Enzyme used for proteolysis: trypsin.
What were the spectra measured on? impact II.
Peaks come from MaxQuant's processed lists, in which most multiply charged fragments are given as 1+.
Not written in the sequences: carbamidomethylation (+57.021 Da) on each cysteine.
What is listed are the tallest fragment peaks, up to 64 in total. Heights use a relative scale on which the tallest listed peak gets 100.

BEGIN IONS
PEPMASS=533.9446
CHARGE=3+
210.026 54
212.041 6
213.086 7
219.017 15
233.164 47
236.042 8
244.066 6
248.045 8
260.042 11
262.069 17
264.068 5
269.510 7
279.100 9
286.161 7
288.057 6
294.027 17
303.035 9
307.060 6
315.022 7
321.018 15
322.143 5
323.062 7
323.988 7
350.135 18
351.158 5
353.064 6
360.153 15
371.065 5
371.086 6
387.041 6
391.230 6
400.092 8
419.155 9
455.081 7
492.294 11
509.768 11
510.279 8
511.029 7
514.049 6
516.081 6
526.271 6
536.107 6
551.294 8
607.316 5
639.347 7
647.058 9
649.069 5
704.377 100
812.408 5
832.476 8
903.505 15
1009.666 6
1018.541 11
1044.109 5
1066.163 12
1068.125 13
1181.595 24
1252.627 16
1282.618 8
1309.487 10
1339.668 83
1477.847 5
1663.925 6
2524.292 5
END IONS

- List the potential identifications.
  FISAYDAKPDFVAR
Confidence: 0.99
Alternatives: none

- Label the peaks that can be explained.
  int(PD) 213.09
a2 233.16
int(YD) 279.10
int(SAY) 322.14
int(AYD) 350.14
y4 492.29
y9 2+ 509.77
y5 607.32
y6 704.38
y7 832.48
y8 903.51
y9 1018.54
y10 1181.60
y11 1252.63
y12 1339.67